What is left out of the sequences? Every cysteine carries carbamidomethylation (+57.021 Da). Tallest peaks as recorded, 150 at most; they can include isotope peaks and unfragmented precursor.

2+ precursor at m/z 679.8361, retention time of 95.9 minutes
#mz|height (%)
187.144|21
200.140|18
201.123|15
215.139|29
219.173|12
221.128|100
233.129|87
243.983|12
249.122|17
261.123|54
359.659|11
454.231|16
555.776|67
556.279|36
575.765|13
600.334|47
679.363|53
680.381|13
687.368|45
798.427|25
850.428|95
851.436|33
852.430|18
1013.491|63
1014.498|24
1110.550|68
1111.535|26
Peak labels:
600.33,y5+
687.37,y6+ +S
850.43,y7+ +Y
1013.49,y8+ +Y
1110.55,y9+ +P
555.78,y9++
249.12,b2+ +TF
221.13,a2+
233.13,PY-CO internal
261.12,PY internal
454.23,PNIE internal
556.28,y9++ 13C
851.44,y7+ 13C
1014.50,y8+ 13C
Peptide: TFPYYSPNIEK
Estimated probability: 99%
Modifications: none
Chemical formula: C65H91N13O19
Monoisotopic mass: 1357.6554 Da
Precursor error: +1.6 ppm
Share of listed intensity explained: 74%
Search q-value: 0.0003
From protein: Large ribosomal subunit protein bL19 (rplS, O67767)
Location: 75-85
Species: Aquifex aeolicus
Neutral mass: 1357.658 Da
Stretches of unproven order: T1-F2, P7-K11

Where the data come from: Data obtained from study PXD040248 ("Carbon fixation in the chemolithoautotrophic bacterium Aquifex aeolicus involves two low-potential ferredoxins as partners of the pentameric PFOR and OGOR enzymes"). The material is from Aquifex aeolicus. Sample details: strain: VF5; material: cells; medium: SME mineral medium with H2/CO2 and thiosulfate; time: late exponential phase; extract: soluble fraction. For digestion, trypsin was used. MS2 spectra: HCD, acquired on Q Exactive.